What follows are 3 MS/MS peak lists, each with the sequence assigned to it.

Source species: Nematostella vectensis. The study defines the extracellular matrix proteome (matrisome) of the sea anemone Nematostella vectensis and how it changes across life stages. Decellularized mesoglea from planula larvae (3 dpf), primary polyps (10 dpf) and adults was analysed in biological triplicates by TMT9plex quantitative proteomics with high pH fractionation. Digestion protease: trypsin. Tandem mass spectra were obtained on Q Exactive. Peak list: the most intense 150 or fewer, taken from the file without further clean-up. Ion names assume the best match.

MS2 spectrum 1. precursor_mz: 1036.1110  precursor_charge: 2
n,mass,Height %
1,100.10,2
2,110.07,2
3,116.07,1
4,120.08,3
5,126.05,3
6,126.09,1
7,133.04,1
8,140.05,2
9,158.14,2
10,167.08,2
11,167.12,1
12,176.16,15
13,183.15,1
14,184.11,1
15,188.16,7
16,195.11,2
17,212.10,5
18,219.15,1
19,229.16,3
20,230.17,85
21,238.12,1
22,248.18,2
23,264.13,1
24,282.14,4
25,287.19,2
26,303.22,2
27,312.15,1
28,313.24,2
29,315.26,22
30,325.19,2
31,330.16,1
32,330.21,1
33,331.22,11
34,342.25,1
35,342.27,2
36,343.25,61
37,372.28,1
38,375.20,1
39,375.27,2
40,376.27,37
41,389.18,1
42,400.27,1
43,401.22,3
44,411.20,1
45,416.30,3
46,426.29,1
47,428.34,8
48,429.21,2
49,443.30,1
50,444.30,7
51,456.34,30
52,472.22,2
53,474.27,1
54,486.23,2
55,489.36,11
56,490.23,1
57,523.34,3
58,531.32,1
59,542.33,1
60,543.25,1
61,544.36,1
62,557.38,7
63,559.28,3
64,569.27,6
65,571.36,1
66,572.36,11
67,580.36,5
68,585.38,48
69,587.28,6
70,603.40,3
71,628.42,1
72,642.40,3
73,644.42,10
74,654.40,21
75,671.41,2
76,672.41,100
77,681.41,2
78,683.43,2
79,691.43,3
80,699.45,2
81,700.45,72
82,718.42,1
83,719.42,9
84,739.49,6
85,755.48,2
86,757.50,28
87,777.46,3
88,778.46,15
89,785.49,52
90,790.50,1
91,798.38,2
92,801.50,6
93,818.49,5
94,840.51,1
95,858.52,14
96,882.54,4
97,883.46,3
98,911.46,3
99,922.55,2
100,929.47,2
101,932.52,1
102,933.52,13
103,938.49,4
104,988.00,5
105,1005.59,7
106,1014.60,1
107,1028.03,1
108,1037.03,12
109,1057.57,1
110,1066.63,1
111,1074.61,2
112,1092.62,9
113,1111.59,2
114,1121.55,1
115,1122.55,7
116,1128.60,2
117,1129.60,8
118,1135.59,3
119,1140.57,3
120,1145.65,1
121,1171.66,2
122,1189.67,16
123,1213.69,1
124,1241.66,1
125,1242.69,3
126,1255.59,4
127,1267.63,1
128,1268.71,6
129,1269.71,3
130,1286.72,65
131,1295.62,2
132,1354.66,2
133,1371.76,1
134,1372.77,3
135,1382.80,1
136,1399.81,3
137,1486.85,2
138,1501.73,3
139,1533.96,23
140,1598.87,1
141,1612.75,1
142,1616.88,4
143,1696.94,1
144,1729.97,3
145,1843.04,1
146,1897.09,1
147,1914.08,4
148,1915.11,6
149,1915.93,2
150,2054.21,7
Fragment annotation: 376.27 y1 +K[+229.1629], 489.36 y2 +L, 603.40 y3 +N, 700.45 y4 +P, 801.50 y5 +T, 858.52 y6 +G, 1005.59 y7 +F, 1092.62 y8 +S, 1189.67 y9 +P, 1286.72 y10 +P, 1399.81 y11 +L, 1486.85 y12 +S, 343.25 b1 +[+229.1629]-L, 456.34 b2 +I, 585.38 b3 +E, 672.41 b4 +S, 785.49 b5 +L, 882.54 b6 +P, 1066.63 b8 +PS, 1213.69 b9 +F, 1371.76 b11 +GT, 683.43 y4-NH3, 840.51 y6-H2O, 1074.61 y8-H2O, 1171.66 y9-H2O, 1268.71 y10-H2O, 654.40 b4-H2O, 315.26 a1, 428.34 a2, 557.38 a3, 644.42 a4, 757.50 a5, 167.12 int(PP-CO), 184.11 int(PN-CO), 195.11 int(PP), 212.10 int(PN), 264.13 int(PPS-H2O), 282.14 int(PPS), 312.15 int(IES-H2O), 325.19 int(PNL), 330.16 int(IES), 389.18 int(PSFG), 429.21 int(PPSF), 486.23 int(PPSFG), 490.23 int(PSFGT), 587.28 int(PPSFGT), 120.08 immonium F, 230.17 whole tag, 1269.71 y10-H2O iso1
Best candidate: [+229.1629]-LIESLPPSFGTPNLK[+229.1629] (firm, 99%)
Molecular formula: C91[13C]8H161N19[15N]2O26; Intensity explained: 70%; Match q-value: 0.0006; Species: Nematostella vectensis; Residues the ladder does not order: none

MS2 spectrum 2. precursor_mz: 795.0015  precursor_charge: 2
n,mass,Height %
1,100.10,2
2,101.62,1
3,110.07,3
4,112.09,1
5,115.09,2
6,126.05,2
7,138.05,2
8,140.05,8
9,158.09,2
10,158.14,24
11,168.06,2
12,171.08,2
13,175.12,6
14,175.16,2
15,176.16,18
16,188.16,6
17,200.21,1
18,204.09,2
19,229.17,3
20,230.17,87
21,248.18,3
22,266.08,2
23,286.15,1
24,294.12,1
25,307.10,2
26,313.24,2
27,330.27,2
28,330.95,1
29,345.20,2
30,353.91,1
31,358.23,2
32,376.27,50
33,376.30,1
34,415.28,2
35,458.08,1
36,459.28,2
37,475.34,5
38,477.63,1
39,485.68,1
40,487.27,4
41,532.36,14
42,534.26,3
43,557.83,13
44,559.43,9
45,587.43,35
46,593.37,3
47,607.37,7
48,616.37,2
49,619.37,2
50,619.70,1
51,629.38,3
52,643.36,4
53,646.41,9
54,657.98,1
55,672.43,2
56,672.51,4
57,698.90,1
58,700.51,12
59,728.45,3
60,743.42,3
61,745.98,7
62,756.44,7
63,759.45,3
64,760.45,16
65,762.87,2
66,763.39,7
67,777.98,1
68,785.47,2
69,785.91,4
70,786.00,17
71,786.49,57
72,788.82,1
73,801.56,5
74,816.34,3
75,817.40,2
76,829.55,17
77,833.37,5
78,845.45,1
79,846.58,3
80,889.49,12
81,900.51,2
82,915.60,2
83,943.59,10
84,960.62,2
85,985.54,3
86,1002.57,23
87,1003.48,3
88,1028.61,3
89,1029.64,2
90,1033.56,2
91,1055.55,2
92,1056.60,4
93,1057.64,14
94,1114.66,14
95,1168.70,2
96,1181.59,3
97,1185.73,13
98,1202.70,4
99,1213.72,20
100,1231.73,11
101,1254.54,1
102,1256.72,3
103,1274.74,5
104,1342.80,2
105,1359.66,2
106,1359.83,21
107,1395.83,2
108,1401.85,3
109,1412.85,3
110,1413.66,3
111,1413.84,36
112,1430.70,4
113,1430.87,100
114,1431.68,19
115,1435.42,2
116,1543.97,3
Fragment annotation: 376.27 y1 +K[+229.1629], 475.34 y2 +V, 532.36 y3 +G, 646.41 y4 +N, 760.45 y5 +N, 889.49 y6 +E, 1002.57 y7 +L, 587.43 b1 +[+229.1629]-K[+229.1629], 700.51 b2 +L, 829.55 b3 +E, 943.59 b4 +N, 1057.64 b5 +N, 1114.66 b6 +G, 557.83 b6^2, 1213.72 b7 +V, 607.37 b7^2, 629.38 y4-NH3, 743.42 y5-NH3, 985.54 y7-NH3, 559.43 a1, 672.51 a2, 801.56 a3, 915.60 a4, 1029.64 a5, 1185.73 a7, 786.00 p-H2O^2, 786.49 p-NH3^2, 230.17 whole tag
Best candidate: [+229.1629]-K[+229.1629]LENNGVK[+229.1629] (firm, 99%)
Molecular formula: C62[13C]12H128N15[15N]3O19; Intensity explained: 52%; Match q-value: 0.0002; Species: Nematostella vectensis; Residues the ladder does not order: none

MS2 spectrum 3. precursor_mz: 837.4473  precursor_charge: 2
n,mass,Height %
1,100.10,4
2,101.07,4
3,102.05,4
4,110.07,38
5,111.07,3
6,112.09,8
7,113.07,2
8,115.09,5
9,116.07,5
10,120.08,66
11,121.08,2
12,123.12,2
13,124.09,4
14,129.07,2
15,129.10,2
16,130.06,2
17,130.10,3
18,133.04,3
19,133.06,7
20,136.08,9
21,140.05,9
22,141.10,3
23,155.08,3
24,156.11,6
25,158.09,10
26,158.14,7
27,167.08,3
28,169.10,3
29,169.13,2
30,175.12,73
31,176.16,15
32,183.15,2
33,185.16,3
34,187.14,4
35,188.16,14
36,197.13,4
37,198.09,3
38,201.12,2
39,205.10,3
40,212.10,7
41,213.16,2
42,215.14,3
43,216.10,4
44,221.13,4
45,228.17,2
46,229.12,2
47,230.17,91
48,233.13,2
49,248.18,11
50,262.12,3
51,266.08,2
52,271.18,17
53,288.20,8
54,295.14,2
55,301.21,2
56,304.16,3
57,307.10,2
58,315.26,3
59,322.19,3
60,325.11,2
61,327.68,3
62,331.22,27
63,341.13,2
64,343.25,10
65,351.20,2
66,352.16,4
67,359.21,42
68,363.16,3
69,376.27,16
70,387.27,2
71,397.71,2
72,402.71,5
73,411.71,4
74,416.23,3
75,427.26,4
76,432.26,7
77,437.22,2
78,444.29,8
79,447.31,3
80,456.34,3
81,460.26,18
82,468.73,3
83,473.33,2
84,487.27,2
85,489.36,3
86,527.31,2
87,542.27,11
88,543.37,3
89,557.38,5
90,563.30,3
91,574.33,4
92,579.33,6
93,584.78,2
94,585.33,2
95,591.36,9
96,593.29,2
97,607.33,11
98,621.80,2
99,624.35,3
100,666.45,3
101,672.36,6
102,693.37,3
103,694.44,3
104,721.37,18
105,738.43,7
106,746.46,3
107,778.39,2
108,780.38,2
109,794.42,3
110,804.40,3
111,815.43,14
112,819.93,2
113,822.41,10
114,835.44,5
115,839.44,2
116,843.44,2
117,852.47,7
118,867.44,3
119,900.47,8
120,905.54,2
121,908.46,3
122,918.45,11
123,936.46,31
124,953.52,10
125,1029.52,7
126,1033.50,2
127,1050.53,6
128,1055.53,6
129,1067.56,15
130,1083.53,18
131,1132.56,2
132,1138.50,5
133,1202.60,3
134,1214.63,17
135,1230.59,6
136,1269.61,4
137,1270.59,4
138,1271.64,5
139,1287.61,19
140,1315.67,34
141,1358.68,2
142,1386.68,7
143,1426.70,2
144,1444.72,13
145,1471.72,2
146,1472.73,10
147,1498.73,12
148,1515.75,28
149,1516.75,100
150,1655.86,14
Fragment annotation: 175.12 y1 +R, 288.20 y2 +L, 387.27 y3 +V, 444.29 y4 +G, 591.36 y5 +F, 738.43 y6 +F, 852.47 y7 +N, 953.52 y8 +T, 1067.56 y9 +N, 1214.63 y10 +F, 1315.67 y11 +T, 359.21 b1 +[+229.1629]-E, 460.26 b2 +T, 607.33 b3 +F, 721.37 b4 +N, 822.41 b5 +T, 936.46 b6 +N, 1083.53 b7 +F, 1230.59 b8 +F, 1287.61 b9 +G, 1386.68 b10 +V, 158.09 y1-NH3, 271.18 y2-NH3, 427.26 y4-NH3, 574.33 y5-NH3, 835.44 y7-NH3, 1050.53 y9-NH3, 804.40 b5-H2O, 918.45 b6-H2O, 1269.61 b9-H2O, 1270.59 b9-NH3, 331.22 a1, 432.26 a2, 579.33 a3, 693.37 a4, 794.42 a5, 908.46 a6, 1055.53 a7, 1202.60 a8, 185.16 int(VL-CO), 198.09 int(NT-H2O), 205.10 int(FG), 213.16 int(VL), 216.10 int(NT), 262.12 int(FN), 295.14 int(FF), 304.16 int(FGV), 352.16 int(FFG), 363.16 int(TFN), 102.05 immonium E, 112.09 immonium R-NH3, 120.08 immonium F, 230.17 whole tag, 121.08 immonium F iso1
Best candidate: [+229.1629]-ETFNTNFFGVLR (firm, 99%)
Molecular formula: C75[13C]4H117N18[15N]O21; Intensity explained: 55%; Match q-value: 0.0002; Species: Nematostella vectensis; Residues the ladder does not order: none